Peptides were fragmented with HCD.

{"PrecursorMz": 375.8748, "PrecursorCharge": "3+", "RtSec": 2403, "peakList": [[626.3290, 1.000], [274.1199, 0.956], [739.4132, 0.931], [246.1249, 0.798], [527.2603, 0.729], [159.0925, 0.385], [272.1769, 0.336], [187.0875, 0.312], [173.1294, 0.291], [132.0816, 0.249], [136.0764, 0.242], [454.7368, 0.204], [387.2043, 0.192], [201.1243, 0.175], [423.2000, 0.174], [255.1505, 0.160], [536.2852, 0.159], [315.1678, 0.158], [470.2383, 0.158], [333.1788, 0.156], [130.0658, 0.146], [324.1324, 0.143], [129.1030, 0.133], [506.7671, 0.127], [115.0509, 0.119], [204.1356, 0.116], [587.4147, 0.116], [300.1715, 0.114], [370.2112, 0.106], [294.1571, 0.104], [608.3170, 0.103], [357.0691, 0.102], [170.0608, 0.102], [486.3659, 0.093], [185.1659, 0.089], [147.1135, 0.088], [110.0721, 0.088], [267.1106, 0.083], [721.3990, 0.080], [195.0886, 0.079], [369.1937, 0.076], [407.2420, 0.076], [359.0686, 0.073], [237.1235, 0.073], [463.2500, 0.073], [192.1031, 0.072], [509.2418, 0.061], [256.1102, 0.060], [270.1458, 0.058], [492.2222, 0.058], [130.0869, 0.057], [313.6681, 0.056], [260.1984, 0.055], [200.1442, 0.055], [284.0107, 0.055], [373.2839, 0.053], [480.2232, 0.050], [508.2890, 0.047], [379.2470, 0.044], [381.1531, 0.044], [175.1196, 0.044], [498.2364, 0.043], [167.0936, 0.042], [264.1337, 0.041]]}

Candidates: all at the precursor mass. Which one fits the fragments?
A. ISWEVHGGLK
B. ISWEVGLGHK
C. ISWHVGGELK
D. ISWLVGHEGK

The peptide is ISWLVGHEGK (D).

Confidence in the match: 99%
Peak identities:
- 110.0721: imm(H)
- 129.1030: y1-H2O
- 130.0869: y1-NH3
- 147.1135: y1
- 159.0925: imm(W)
- 167.0936: y3++
- 173.1294: a2
- 195.0886: internal GH
- 201.1243: b2
- 204.1356: y2
- 246.1249: internal SW-CO
- 256.1102: internal SW-H2O
- 264.1337: y5++
- 267.1106: internal HE
- 272.1769: internal WL-CO
- 274.1199: internal SW
- 294.1571: internal VGH
- 300.1715: internal WL
- 313.6681: y6++
- 315.1678: y3-H2O
- 324.1324: internal GHE
- 333.1788: y3
- 369.1937: b3-H2O
- 370.2112: y7++
- 381.1531: internal GHEG
- 387.2043: b3
- 407.2420: internal LVGH
- 423.2000: internal VGHE
- 454.7368: y8-NH3++
- 463.2500: y8++
- 470.2383: y4
- 506.7671: y9++
- 527.2603: y5
- 608.3170: y6-H2O
- 626.3290: y6
- 721.3990: y7-H2O
- 739.4132: y7